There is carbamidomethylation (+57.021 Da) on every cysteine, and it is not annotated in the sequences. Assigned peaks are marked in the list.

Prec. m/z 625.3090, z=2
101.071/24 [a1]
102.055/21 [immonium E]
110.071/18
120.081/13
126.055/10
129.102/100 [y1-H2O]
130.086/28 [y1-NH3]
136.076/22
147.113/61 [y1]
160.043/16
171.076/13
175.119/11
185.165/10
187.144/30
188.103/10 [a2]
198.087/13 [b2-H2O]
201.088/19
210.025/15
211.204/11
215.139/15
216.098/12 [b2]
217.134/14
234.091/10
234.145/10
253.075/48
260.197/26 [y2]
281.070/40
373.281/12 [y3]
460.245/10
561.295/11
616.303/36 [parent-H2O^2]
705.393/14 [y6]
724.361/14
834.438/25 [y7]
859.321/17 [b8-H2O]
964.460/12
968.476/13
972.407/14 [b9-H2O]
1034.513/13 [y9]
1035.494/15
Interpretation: QSAEECTALLK
P(correct): 0.99
Also possible: none
Modified residues: only the fixed ones
Chemical formula: C51H88N14O20S
Monoisotopic mass: 1248.6020 Da
Precursor error: +1.2 ppm
Explained intensity: 52%
Bond coverage: 6 of 10
Neutral mass: 1248.603 Da
Residues whose order the peaks leave open: Q1-S2, A3-E4, C6-A8

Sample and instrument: The study compares short-read, long-read and hybrid metagenomic assemblies for gene and protein prediction. For one human fecal sample from a healthy volunteer, metatranscriptomic and metaproteomic data were used to check the metagenome-based protein predictions. The single metaproteomic run is searched against the predicted protein databases. Digestion: trypsin. What were the spectra measured on? Q Exactive HF.